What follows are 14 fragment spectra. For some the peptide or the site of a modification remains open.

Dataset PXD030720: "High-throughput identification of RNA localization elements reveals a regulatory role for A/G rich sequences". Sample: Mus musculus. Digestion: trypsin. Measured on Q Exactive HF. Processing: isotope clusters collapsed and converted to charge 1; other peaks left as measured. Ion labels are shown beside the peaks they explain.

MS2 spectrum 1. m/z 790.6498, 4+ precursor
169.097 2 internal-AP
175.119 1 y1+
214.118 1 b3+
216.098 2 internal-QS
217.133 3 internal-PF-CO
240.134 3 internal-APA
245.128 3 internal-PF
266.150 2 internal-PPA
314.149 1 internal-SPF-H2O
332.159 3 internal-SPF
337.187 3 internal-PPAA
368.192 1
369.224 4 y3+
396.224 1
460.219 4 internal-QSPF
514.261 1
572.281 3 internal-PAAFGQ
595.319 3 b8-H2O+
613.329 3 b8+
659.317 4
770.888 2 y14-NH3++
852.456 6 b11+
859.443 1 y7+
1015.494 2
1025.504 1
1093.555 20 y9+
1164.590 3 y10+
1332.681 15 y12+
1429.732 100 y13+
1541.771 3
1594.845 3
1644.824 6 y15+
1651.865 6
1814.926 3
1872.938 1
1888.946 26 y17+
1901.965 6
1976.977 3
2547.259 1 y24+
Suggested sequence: VGGASLGAPAAFGQSPFSQPPAAPHQNTFPPR
Chance of being right: 0.90

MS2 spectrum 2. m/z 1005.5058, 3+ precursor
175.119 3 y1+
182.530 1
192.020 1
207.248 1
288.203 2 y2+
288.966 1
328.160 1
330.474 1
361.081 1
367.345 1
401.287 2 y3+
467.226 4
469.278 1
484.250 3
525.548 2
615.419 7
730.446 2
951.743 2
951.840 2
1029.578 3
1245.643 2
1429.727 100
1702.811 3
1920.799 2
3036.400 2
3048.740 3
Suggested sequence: RGC[Carbamidomethyl]M[Oxidation]EAIVAQLGSESEELHQVVSSILR
Chance of being right: 0.60

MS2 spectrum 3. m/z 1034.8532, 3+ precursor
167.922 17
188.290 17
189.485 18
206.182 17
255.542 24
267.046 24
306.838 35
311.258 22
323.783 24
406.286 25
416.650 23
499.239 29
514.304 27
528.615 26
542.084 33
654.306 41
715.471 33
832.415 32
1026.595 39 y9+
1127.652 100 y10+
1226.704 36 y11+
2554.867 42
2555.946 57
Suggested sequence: GSASESPSASVAEATTTDVQVTPTALLQLDR
Chance of being right: 0.60

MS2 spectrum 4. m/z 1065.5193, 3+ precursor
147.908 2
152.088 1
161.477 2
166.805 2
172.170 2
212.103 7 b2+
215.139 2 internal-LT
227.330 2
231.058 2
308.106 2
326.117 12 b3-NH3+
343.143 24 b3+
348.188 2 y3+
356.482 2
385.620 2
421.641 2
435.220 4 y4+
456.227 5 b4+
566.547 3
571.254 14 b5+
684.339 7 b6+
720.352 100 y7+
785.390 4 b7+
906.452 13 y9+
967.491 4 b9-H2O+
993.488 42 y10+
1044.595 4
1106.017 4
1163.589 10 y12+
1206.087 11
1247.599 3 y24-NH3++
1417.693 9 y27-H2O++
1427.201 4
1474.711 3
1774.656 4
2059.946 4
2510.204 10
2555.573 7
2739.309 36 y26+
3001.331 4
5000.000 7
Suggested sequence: NPMLDLTSLEDKPLDEGYGISSVPSTSNSK
Chance of being right: 0.90

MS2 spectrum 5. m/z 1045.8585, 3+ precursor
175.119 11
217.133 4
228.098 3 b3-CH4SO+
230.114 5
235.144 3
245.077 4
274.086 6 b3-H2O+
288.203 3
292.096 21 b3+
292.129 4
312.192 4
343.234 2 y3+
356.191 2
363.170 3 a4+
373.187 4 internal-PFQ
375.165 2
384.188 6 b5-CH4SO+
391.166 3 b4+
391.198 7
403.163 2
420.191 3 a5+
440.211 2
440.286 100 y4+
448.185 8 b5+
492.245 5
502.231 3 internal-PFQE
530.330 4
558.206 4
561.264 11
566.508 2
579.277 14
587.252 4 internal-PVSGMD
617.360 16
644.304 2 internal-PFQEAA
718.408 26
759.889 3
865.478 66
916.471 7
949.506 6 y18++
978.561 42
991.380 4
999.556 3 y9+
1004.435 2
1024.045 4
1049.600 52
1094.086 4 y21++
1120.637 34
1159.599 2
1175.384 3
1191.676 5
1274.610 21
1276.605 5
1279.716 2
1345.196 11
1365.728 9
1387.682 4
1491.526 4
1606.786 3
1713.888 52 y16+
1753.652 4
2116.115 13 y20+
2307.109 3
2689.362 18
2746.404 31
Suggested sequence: GSM[Oxidation]VGPFQEAAFALPVSGMDKPVFTDPPVK
Chance of being right: 0.90

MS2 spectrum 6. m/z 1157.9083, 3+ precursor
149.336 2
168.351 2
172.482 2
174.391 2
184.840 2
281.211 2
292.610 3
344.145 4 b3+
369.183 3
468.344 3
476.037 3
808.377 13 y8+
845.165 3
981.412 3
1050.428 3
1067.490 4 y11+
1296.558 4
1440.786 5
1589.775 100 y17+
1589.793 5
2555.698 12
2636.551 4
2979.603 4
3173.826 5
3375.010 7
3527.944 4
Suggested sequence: DEVVSPLPSALQGSSGSLSAPPAASVTSAPSTSSSSR
Chance of being right: 0.60

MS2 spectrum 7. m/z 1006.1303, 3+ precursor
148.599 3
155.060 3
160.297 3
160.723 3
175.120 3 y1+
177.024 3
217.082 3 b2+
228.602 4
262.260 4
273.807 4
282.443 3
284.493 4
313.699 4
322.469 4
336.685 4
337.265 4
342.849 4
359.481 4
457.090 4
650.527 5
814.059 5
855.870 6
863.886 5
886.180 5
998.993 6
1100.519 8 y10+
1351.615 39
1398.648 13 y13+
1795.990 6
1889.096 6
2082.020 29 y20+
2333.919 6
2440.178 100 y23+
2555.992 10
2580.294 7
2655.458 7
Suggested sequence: DTDSGTPFNSPVSANKPSNPDSPTGEIER
Chance of being right: 0.60

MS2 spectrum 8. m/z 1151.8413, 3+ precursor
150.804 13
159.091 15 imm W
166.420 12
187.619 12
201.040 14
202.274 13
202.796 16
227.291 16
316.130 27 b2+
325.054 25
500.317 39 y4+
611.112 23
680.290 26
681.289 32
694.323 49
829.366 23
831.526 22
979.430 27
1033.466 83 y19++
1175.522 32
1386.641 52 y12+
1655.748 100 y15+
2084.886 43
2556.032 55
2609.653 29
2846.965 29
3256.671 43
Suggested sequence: WEELSTSGSQPDAPPDTPGDPEEGEDTEPQKK
Chance of being right: 0.60

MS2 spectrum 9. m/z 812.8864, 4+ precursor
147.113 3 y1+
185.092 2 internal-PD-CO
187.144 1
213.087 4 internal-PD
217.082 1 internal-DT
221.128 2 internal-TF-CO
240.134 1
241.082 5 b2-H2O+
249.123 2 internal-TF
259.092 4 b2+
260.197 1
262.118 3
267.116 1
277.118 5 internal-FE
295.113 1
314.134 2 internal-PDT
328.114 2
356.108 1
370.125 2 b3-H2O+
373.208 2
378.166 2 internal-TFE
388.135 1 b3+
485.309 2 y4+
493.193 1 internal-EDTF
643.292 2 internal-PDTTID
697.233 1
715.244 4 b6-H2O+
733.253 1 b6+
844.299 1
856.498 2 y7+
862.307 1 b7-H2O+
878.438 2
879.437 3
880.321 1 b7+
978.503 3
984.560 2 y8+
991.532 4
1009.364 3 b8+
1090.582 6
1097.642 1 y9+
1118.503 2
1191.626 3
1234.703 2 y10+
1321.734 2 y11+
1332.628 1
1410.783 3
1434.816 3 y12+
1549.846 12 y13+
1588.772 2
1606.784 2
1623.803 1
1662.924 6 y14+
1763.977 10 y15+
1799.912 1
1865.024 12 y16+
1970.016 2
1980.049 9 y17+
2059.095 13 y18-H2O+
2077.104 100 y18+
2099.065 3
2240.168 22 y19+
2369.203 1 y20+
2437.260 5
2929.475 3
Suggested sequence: EEEEDTFEYPDTTIDLSHLQSQRPLQK
Chance of being right: 0.99

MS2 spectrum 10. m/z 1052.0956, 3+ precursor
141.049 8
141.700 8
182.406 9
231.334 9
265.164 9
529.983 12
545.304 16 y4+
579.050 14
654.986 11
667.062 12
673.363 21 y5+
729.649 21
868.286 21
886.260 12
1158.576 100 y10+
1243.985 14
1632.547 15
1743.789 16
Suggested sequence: FKDDEEEEDDDDDENGVGDAELQEQLR
Chance of being right: 0.60

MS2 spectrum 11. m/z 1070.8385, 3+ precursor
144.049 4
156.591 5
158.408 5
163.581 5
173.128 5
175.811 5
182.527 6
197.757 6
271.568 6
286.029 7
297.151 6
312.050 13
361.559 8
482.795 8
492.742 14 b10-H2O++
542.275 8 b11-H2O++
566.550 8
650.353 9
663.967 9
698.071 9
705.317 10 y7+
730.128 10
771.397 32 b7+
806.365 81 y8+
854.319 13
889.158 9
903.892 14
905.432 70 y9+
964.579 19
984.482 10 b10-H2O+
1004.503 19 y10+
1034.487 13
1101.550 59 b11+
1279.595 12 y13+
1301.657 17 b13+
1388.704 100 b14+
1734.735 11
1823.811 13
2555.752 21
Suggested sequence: RGSDELLSGSVLSSPNSNMSGMVVTANGNDSK
Chance of being right: 0.90

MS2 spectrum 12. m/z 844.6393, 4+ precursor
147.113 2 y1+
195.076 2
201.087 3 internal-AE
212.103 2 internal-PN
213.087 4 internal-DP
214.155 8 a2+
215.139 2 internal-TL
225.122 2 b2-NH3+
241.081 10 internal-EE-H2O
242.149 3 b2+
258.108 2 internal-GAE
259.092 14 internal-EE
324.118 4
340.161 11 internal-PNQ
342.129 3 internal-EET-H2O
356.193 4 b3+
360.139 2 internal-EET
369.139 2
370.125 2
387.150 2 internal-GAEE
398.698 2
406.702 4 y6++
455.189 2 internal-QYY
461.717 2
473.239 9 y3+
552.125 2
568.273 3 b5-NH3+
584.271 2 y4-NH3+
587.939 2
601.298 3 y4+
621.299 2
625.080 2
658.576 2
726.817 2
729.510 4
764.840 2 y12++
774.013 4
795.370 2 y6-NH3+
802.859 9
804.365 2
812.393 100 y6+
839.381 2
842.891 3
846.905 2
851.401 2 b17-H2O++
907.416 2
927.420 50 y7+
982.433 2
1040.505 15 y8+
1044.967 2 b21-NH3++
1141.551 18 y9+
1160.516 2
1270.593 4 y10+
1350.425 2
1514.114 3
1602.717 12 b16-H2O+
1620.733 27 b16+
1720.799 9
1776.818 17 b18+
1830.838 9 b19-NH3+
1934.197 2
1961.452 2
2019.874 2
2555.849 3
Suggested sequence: QLNQTASAPNHTADNGVGAEEETLDPNQYYK
Chance of being right: 0.90

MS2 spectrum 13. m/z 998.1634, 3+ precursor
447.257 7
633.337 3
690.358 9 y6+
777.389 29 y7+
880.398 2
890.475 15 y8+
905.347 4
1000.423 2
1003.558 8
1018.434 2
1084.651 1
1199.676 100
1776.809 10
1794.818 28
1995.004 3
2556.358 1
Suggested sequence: NKIFNM[Oxidation]VTDLPQRDPTDTLSPLDMSK
Chance of being right: 0.60

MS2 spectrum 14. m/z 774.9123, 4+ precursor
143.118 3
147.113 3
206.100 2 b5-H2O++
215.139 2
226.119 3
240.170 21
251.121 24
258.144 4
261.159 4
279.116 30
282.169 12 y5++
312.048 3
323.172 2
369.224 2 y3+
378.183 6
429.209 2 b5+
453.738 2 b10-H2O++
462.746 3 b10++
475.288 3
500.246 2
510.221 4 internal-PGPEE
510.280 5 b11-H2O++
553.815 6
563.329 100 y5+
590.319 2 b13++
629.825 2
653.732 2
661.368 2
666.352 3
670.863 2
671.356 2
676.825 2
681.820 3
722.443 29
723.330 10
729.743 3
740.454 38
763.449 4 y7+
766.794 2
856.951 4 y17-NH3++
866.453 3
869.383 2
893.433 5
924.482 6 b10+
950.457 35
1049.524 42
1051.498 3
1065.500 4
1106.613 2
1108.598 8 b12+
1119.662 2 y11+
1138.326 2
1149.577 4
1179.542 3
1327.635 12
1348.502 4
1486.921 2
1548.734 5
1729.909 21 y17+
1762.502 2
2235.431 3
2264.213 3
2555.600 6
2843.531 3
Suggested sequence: GADGKPPSLTLAASTPGPEETLTAATVPPPPR
Chance of being right: 0.90